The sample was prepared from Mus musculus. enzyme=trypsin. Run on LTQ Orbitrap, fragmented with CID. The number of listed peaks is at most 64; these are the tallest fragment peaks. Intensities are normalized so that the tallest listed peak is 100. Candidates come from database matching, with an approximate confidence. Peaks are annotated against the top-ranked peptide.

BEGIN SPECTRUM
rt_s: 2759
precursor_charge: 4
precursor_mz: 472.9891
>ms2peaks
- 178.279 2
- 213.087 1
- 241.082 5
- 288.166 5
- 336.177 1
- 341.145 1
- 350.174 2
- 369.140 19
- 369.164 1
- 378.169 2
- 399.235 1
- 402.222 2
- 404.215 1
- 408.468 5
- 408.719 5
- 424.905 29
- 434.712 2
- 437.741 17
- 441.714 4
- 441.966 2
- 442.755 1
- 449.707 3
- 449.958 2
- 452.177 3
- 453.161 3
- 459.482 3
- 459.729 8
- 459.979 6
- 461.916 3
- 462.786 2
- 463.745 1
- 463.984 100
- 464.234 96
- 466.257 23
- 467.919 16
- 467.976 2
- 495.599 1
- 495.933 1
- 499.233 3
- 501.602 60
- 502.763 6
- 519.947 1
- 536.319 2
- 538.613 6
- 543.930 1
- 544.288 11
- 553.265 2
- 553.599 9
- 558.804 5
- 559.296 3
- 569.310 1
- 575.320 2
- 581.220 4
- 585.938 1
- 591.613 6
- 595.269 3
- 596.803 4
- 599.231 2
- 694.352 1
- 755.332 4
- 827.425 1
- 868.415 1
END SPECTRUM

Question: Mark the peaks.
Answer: 575.320 y5; 288.166 y5^2; 402.222 y7^2 +LD; 437.741 y8^2 +A; 558.804 y10^2 +LE; 424.905 y11^3 +R; 467.919 y12^3 +E; 501.602 y13^3 +T; 544.288 y14^3 +Q; 408.468 y14^4; 241.082 b2-18; 369.140 b3-18; 599.231 b5-18; 755.332 b6-18; 378.169 b6-18^2; 868.415 b7-18; 434.712 b7-18^2; 499.233 b8-18^2; 399.235 internal-ERL; 408.719 y14^4 iso1

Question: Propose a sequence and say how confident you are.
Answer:
* EEQTERLEALDANSRK	0.99